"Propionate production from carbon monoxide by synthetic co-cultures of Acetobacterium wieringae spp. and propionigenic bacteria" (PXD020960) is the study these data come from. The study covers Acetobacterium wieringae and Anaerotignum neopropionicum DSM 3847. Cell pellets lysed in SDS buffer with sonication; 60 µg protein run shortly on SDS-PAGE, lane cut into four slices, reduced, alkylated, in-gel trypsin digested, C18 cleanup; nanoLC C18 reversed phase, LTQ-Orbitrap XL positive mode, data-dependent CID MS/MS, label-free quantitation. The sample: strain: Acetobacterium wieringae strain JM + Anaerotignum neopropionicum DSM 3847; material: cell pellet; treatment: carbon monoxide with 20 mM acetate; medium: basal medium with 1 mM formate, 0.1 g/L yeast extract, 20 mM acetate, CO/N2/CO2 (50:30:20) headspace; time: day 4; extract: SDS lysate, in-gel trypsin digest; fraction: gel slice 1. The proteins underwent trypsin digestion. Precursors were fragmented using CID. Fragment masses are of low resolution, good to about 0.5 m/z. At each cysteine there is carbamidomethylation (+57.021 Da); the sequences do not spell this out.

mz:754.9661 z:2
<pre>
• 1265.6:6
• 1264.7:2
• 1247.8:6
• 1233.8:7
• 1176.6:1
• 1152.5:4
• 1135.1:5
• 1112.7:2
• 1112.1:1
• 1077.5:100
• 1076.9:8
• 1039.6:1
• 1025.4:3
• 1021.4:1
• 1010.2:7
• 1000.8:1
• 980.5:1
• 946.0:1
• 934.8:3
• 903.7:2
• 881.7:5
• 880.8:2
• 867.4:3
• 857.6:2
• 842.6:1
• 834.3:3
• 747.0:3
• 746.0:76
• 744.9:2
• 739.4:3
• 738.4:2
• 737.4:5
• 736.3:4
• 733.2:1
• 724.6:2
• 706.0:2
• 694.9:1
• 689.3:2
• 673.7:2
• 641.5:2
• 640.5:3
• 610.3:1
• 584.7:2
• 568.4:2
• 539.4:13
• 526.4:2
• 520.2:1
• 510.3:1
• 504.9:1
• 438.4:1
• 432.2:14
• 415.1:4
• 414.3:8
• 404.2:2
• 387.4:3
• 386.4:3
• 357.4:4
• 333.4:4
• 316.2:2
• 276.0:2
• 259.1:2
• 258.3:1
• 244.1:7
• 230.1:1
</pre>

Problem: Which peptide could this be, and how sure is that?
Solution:
#1 QFGVPVQLGLIIPK (confidence 0.99)

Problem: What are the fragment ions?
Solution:
244.1: y2
316.2: b3-NH3
333.4: b3
357.4: y3
404.2: a4
414.3: b4-H2O
432.2: b4
539.4: y10²⁺
640.5: y6
739.4: b7-NH3
746.0: precursor-H2O²⁺
881.7: y8
1077.5: y10
1233.8: y12
1247.8: b12-H2O
1265.6: b12